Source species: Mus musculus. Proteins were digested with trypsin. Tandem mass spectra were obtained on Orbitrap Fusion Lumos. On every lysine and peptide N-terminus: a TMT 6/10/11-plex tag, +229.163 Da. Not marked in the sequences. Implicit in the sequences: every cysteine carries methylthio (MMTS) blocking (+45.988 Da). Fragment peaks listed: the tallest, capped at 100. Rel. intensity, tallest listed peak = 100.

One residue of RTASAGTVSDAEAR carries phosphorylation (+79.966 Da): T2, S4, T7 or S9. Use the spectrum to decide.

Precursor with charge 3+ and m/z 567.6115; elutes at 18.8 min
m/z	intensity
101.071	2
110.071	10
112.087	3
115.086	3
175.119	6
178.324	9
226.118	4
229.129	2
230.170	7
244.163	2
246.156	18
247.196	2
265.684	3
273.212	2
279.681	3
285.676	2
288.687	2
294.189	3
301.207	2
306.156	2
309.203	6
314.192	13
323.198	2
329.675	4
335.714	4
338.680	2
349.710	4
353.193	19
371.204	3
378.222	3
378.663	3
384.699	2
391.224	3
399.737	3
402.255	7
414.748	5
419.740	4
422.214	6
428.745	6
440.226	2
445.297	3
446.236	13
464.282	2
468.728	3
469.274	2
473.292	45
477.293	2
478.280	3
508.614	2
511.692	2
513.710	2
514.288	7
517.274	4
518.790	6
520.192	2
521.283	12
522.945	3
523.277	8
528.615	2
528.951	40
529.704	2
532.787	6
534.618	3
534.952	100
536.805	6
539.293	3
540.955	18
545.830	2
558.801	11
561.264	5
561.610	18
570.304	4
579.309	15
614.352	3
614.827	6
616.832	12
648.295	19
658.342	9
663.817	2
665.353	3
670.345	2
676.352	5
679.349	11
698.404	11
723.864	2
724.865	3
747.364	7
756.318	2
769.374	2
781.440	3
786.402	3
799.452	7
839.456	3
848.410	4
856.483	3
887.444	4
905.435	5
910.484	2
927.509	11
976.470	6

The peptide is RTAS(+79.97)AGTVSDAEAR; the site is S4. Ion(s) b2(2+) at 244.163 and b3(2+) at 279.681: match for S4, no match for T2. y8 at 848.410, y9 at 905.435 and y10 at 976.470 can be matched with the modification on S4, but not with it on T7. The evidence from y6 at 648.295, y7 at 747.364 and y10 at 976.470 fits S4 and not S9.

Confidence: 98%
What each peak is: prec-H3PO4(3+) 534.95; y6 648.30; y2 246.16; prec-H2O(3+) 561.61; b10-H3PO4(2+) 579.31; b4-H3PO4(2+) 314.19; y4 446.24; b12-H3PO4(2+) 679.35; y7 747.36; tag ion 230.17; b7-H3PO4(2+) 428.75; y1 175.12; y10 976.47; b11-H3PO4(2+) 614.83; y5 561.26; y9 905.44; y8 848.41; b5-H3PO4(2+) 349.71; b6-H3PO4(2+) 378.22; b7-H2O(2+) 468.73; b3(2+) 279.68; immonium R-NH3 112.09; b7-H3PO4 856.48; b8-H3PO4(2+) 478.28; y2-NH3 229.13; b11(2+) 663.82; b2(2+) 244.16